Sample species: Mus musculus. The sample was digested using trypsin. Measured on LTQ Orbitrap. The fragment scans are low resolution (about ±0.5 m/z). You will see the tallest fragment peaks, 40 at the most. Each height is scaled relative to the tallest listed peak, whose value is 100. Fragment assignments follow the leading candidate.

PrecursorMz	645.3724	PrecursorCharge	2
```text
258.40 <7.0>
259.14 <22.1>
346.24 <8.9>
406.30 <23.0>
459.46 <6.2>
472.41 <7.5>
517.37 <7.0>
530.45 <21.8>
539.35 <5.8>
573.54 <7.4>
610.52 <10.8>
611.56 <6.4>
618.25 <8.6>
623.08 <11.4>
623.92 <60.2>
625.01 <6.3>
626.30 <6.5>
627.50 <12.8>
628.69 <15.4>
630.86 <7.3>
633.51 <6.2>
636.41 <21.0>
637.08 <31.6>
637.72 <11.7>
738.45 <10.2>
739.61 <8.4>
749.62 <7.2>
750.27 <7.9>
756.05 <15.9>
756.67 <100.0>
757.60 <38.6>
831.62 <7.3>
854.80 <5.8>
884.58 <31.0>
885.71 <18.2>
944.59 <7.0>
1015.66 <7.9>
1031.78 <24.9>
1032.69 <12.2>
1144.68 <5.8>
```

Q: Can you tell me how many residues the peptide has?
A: It contains 11 residues.

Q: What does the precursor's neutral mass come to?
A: Taking the proton mass 1.00728 off the m/z and then multiplying by 2 gives 1288.730 Da.

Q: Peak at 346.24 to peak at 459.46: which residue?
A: The peaks are 113.22 apart, matching leucine or isoleucine (L/I) with residue mass 113.08.

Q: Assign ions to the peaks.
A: 346.24 (y3 +AQK); 459.46 (y4 +L); 756.67 (y7 +PSL); 884.58 (y8 +K); 1031.78 (y9 +F); 573.54 (y10++ +N); 259.14 (b2 +[Carbamidomethyl]-SN); 406.30 (b3 +F); 831.62 (b7); 944.59 (b8 +L); 1015.66 (b9 +A); 738.45 (y7-H2O); 517.37 (b4-NH3); 636.41 (prec-H2O++); 757.60 (y7 13C); 885.71 (y8 13C); 1032.69 (y9 13C)

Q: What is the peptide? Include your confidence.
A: {"[Carbamidomethyl]-SNFKPSLLAQK": "85%"}

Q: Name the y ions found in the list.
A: y3, y4, y7, y8, y9 and y10.

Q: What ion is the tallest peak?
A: Assignment for m/z 756.67: y7, i.e. the last 7 residues (PSLLAQK), charge 1+.

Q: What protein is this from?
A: AP-2 complex subunit mu (Ap2m1, P84091), residues 309 to 319.